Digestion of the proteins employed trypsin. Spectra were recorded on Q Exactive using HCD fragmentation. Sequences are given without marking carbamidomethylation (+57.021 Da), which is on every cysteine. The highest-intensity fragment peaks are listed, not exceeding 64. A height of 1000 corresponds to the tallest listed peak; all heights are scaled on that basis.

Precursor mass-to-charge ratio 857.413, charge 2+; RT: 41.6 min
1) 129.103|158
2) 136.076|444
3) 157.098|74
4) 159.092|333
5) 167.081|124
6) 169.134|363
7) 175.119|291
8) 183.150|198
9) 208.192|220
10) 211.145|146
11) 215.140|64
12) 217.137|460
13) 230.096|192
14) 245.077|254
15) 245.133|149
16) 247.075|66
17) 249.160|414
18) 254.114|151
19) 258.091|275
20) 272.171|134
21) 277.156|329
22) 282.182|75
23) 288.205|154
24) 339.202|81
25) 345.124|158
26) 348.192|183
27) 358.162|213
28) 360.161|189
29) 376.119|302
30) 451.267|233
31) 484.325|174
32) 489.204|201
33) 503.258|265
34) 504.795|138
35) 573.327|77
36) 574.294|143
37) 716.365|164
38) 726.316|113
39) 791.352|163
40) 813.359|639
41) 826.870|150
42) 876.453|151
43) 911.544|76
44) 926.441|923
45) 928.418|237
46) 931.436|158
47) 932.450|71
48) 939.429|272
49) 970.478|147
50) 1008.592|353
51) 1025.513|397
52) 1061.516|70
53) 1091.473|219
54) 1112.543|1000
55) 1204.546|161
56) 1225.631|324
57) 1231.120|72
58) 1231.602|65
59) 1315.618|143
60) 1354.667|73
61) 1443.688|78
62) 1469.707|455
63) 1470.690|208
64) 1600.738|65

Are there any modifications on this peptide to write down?
None to report.

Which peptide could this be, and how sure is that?
IMDELSVISCDLYR
Match confidence: 99%

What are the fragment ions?
136.076 is immonium Y, 175.119 is y1, 217.137 is a2, 245.077 is DE internal, 245.133 is b2, 247.075 is MD internal, 249.160 is LY-CO internal, 277.156 is LY internal, 358.162 is DEL internal, 360.161 is b3, 376.119 is MDE internal, 451.267 is y3, 489.204 is b4, 813.359 is y6, 926.441 is y7, 1025.513 is y8, 1112.543 is y9, 1225.631 is y10, 1354.667 is y11, 1469.707 is y12, 1600.738 is y13

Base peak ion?
The peak at m/z 1112.543 comes from y9, that is, the last 9 residues (SVISCDLYR), charge 1+.

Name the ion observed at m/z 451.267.
The ion y3 accounts for m/z 451.267: the last 3 residues (LYR), charge 1+.

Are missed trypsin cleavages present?
Count: 0.

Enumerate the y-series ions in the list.
y1, y3, y6, y7, y8, y9, y10, y11, y12 and y13.